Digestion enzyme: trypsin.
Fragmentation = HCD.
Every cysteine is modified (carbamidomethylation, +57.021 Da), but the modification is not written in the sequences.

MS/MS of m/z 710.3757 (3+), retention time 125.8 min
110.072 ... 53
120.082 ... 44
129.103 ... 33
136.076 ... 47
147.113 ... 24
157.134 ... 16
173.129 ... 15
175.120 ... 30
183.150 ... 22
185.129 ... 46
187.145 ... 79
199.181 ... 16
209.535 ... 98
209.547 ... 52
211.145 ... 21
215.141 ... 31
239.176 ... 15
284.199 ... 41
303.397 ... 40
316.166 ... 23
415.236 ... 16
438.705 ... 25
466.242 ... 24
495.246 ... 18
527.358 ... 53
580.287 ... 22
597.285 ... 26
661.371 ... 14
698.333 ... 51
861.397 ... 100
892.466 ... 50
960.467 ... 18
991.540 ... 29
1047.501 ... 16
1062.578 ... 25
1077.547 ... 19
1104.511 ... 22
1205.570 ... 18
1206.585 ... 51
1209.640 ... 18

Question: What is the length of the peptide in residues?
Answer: 21 residues in total.

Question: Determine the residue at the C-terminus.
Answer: Arginine (R).

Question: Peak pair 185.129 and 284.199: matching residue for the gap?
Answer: Spacing 99.070 -> valine (V), residue mass 99.068.

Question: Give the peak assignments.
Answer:
  175.120 y1
  466.242 y3
  597.285 y4
  698.333 y5
  861.397 y6
  960.467 y7
  1047.501 y8
  1104.511 y9
  1205.570 y10
  185.129 b2
  284.199 b3
  157.134 a2
  136.076 Imm-Y

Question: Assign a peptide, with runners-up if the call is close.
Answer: LAVLGATVGAATGSVYTMYQR
Reliability: 99%
Alternatives: none

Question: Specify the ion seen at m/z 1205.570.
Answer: m/z 1205.570: y10, the last 10 residues (TGSVYTMYQR), charge 1+.

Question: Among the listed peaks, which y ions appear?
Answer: y1, y3, y4, y5, y6, y7, y8, y9 and y10.